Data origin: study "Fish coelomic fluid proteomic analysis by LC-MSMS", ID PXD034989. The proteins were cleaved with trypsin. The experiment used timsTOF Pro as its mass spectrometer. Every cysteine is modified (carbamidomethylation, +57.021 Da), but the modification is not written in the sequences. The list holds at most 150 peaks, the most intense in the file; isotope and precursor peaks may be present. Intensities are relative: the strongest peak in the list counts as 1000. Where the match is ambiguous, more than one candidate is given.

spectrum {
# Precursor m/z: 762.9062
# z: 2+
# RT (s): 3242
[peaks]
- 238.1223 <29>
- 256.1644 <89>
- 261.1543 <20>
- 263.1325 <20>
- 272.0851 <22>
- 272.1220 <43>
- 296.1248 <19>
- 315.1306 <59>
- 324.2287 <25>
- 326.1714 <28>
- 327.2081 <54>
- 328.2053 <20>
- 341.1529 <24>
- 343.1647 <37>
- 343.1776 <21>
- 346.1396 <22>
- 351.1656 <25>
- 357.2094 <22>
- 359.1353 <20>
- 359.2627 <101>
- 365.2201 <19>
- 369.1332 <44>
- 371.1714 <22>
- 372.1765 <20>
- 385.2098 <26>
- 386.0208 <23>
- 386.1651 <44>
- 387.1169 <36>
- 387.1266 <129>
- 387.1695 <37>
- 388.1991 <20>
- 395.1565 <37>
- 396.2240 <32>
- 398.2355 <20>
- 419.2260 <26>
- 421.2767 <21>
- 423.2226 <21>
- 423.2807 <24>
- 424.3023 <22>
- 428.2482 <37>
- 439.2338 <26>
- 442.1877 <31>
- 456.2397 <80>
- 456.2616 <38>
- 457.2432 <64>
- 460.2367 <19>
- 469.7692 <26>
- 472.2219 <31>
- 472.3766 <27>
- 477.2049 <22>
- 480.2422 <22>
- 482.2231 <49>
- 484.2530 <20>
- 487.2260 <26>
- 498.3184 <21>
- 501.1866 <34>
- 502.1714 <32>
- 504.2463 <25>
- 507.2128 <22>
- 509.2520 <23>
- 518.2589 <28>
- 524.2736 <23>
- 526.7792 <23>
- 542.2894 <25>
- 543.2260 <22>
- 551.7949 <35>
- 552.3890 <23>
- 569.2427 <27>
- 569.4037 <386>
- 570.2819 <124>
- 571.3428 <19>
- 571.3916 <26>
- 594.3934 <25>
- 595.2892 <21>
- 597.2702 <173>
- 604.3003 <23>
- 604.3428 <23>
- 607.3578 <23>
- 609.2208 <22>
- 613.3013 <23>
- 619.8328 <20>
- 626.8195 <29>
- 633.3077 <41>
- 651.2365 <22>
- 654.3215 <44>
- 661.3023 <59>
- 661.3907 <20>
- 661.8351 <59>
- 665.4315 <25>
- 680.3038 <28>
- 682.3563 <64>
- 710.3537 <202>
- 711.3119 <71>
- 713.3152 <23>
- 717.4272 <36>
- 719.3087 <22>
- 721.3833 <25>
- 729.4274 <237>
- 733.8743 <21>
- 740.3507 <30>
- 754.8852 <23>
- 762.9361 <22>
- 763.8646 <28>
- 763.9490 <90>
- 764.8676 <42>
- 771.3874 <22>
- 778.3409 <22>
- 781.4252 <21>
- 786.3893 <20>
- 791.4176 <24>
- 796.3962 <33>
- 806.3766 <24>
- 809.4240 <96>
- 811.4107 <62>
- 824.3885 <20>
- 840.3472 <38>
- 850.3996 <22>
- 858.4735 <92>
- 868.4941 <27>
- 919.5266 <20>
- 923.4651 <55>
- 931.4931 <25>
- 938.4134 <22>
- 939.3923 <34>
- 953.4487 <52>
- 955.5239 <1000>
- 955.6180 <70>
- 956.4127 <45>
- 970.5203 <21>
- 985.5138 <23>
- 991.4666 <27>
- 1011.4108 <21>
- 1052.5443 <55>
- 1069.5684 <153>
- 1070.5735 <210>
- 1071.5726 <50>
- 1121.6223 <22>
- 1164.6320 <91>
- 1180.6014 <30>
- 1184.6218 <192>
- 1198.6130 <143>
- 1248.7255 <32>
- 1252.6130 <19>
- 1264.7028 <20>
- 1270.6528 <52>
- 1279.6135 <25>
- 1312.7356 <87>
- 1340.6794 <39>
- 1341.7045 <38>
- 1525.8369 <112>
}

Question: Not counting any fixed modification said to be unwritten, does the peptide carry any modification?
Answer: None.

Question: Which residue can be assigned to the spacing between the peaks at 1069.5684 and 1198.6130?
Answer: The gap is 129.0446, which matches glutamate (E), residue mass 129.0426.

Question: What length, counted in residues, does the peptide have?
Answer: Its length is 14 residues.

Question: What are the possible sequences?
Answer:
- ALAAENPECPLLVK 99%

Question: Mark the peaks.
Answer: 359.2627 (y3) | 569.4037 (y5) | 729.4274 (y6) | 858.4735 (y7) | 955.5239 (y8) | 1069.5684 (y9) | 1198.6130 (y10) | 1340.6794 (y12) | 256.1644 (b3) | 327.2081 (b4) | 456.2397 (b5) | 570.2819 (b6) | 956.4127 (b9) | 1279.6135 (b12) | 1052.5443 (y9-NH3) | 526.7792 (y9-NH3^2+) | 1180.6014 (y10-H2O) | 1252.6130 (y11-NH3) | 626.8195 (y11-NH3^2+) | 661.8351 (y12-H2O^2+) | 938.4134 (b9-H2O) | 939.3923 (b9-NH3) | 428.2482 (a5) | 542.2894 (a6) | 272.1220 (int(AAE)) | 315.1306 (int(AEN)) | 324.2287 (int(PLL)) | 371.1714 (int(CPL)) | 386.1651 (int(AAEN)) | 484.2530 (int(CPLL)) | 597.2702 (int(PECPL)) | 710.3537 (int(PECPLL))